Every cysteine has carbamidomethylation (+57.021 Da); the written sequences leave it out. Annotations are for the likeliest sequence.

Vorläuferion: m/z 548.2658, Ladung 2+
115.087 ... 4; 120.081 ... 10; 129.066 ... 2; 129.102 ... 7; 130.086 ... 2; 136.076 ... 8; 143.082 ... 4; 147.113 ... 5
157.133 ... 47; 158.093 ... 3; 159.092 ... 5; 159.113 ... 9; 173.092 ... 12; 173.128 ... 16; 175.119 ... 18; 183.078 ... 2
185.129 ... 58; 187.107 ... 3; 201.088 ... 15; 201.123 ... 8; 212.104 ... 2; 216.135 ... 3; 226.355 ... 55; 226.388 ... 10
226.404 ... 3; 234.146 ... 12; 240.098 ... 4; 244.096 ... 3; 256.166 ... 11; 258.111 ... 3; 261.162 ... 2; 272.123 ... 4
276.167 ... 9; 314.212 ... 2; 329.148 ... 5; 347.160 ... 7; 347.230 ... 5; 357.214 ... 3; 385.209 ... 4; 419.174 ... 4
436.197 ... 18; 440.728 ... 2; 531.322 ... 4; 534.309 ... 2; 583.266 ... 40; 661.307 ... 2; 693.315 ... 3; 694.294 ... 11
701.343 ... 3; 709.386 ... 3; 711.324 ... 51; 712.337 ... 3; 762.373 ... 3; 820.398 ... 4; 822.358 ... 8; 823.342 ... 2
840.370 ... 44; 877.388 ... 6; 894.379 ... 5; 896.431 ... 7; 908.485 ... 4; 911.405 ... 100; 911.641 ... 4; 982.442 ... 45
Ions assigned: 175.119: y1+; 276.167: y2+; 436.197: y3+; 583.266: y4+; 711.324: y5+; 840.370: y6+; 911.405: y7+; 982.442: y8+; 185.129: b2+; 256.166: b3+; 385.209: b4+; 158.093: y1-NH3+; 419.174: y3-NH3+; 693.315: y5-H2O+; 694.294: y5-NH3+; 347.160: y5-H2O++; 822.358: y6-H2O+; 823.342: y6-NH3+; 894.379: y7-NH3+; 157.133: a2+; 357.214: a4+; 115.087: int. AA-CO; 143.082: int. AA; 173.092: int. AE-CO; 183.078: int. AE-H2O; 201.088: int. AE; 240.098: int. EQ-H2O; 258.111: int. EQ; 272.123: int. AAE; 329.148: int. AEQ; 120.081: immonium F
Best candidate: LAAEQFCTR
Confidence in the match: 0.99
Mods: only the fixed ones
Calculated mass: 1094.5179 Da
Matched intensity: 72%
Cleavages seen: 8 of 8
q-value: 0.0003
Residues whose order the peaks leave open: none

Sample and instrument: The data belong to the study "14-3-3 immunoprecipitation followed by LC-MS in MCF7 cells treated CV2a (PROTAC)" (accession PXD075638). Taxon: Homo sapiens. The sample: strain: MCF7; material: cells; extract: pan-14-3-3 immunoprecipitation. The digesting enzyme was trypsin. Fragmentation: HCD; instrument: Orbitrap Exploris 480.